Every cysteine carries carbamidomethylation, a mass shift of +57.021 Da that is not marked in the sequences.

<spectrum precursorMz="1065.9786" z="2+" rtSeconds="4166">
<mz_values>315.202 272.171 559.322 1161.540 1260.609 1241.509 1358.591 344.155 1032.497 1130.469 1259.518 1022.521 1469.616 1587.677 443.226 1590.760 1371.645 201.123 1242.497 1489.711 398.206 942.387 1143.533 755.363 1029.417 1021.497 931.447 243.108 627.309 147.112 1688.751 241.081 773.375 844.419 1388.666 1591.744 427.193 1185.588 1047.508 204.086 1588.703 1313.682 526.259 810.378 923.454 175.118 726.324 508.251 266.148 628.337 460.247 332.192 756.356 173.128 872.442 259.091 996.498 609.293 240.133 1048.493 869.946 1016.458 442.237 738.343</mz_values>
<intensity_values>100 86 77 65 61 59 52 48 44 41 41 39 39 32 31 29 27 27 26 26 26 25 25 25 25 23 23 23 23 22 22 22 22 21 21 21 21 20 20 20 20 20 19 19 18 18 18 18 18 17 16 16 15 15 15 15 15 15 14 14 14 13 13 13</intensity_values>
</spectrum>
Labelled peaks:
147.11 y1 +K
315.20 y3 +PA
559.32 y5 +PF
726.32 y6 +S[+79.9663]
942.39 y8 +SE
1029.42 y9 +S
1130.47 y10 +T
1259.52 y11 +E
1358.59 y12 +V
1587.68 y14 +TQ
1688.75 y15 +T
1016.46 y19(2+)
201.12 b2 +VT
443.23 b5 +GGQ
773.38 b8 +TTQ
872.44 b9 +V
628.34 y6-H3PO4
844.42 y8-H3PO4
931.45 y9-H3PO4
1032.50 y10-H3PO4
1161.54 y11-H3PO4
1241.51 y11-H2O
1242.50 y11-NH3
1260.61 y12-H3PO4
1388.67 y13-H3PO4
1469.62 y13-NH3
1489.71 y14-H3PO4
1590.76 y15-H3PO4
240.13 b3-H2O
526.26 b6-H2O
627.31 b7-H2O
755.36 b8-H2O
756.36 b8-NH3
173.13 a2
243.11 int. GGQ
344.16 int. TGGQ
Call: VTGGQTTQVETSSES[+79.9663]PFPAK
Certainty: 99%
Mods: phosphorylation on S15
Formula: C87H140N23O37P
Calculated monoisotopic mass: 2129.9518 Da
Mass error: -4.3 ppm
Share of listed intensity explained: 66%
Bond coverage: 13 of 19
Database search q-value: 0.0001
Protein: Microtubule-associated protein 2 (Map2, P15146)
Protein positions: 778-797
Protein's organism: Rattus norvegicus
Neutral mass: 2129.943 Da
Stretches of unproven order: G3-Q5, T7-Q8, S13-E14, P16-F17, P18-A19

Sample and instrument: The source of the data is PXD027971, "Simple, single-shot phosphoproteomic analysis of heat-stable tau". The study covers Macaca mulatta and Rattus norvegicus. Protease used: trypsin. These spectra were measured on Q Exactive.